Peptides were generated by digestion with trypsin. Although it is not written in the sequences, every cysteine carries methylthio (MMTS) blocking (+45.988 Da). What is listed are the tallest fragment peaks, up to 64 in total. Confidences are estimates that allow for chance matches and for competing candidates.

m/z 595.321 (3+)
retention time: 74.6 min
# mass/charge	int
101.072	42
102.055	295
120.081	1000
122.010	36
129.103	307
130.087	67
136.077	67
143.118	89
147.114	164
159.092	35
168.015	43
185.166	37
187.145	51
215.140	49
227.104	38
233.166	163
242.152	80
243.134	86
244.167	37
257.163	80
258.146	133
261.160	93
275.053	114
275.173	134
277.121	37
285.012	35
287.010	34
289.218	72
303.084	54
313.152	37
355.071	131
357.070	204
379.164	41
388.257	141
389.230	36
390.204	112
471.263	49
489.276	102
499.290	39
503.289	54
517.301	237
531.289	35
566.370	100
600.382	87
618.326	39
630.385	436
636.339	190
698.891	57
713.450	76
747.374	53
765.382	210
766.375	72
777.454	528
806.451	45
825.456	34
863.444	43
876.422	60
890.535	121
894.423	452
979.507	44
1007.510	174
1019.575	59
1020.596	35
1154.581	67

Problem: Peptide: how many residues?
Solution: Length: 15 residues.

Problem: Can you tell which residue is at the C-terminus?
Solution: Lysine, written K.

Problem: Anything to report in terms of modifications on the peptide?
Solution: No modification to report.

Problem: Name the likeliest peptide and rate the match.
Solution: KTATSFEELFLEIQK, probability 0.99

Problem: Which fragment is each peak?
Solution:
imm F	120.081
y6	777.454
b8	894.423
y5	630.385
y1-H2O	129.103
imm E	102.055
y4	517.301
b7	765.382
b6	636.339
b9	1007.510
y1	147.114
int(LF-CO)	233.166
y3	388.257
y2	275.173
y2-NH3	258.146
y7	890.535
int(ELF)	390.204
int(LF)	261.160
int(EL)	243.134
y2-H2O	257.163
int(IQ)	242.152
y1-NH3	130.087
b10	1154.581
b8-H2O	876.422
y8	1019.575
int(ELFL)	503.289
b7-H2O	747.374
int(EL-CO)	215.140
b5-H2O	471.263
imm Q	101.072
y4-H2O	499.290
b6-H2O	618.326
int(FE)	277.121
y6++	389.230

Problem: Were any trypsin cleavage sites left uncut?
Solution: Yes, 1; the enzyme did not cut after K1.

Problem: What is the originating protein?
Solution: MIOREX complex component 12 (MRX12, P47084), residues 306 to 320.

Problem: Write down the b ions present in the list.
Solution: b6, b7, b8, b9 and b10.